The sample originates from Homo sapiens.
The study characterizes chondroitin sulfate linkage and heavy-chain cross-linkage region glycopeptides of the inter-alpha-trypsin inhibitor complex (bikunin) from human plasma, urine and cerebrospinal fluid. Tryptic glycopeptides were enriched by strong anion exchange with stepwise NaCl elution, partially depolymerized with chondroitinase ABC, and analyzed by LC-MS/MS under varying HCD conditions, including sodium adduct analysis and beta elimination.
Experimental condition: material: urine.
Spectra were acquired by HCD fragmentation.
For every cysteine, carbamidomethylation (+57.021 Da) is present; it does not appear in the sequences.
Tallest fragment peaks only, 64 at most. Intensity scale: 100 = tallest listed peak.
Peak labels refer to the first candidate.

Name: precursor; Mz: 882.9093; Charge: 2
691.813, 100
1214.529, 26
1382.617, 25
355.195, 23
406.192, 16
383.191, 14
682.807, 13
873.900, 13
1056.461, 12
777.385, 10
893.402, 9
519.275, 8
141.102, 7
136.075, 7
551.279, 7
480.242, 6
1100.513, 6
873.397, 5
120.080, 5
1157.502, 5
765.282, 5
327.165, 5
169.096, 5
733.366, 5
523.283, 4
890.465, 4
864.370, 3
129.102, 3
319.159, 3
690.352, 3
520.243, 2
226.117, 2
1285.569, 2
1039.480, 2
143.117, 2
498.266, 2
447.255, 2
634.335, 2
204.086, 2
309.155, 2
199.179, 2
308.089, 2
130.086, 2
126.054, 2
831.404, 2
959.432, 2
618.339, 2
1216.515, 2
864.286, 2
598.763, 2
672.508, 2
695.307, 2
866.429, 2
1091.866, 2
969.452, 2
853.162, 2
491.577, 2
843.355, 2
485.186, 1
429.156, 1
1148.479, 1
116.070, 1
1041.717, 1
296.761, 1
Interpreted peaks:
ion	m/z
y3+ +GDK	319.159
y4+ +S	406.192
y5+ +I	519.275
y6+ +V	618.339
y7+ +D	733.366
y8+ +C	893.402
y9+ +Y	1056.461
y10+ +T	1157.502
y11+ +G	1214.529
y12+ +A	1285.569
y13+ +P	1382.617
y13++	691.813
b4+	383.191
b5+ +P	480.242
b6+ +A	551.279
y1-H2O+	129.102
y1-NH3+	130.086
y11-H2O++	598.763
y13-H2O++	682.807
a4+	355.195
a6+	523.283
parent-H2O++	873.900
int(PA-CO)	141.102
int(PA)	169.096
int(PAG)	226.117
int(PAGT)	327.165
immonium Y	136.075
Candidate: [Gln->pyro-Glu]-QTGLPAGTYCDVISGDK
Confidence: very high
Molecular formula: C75H117N19O28S | Error: +0.2 ppm | Matched intensity: 78% | Order not fixed by the main ion series: Q1-L4, G15-K17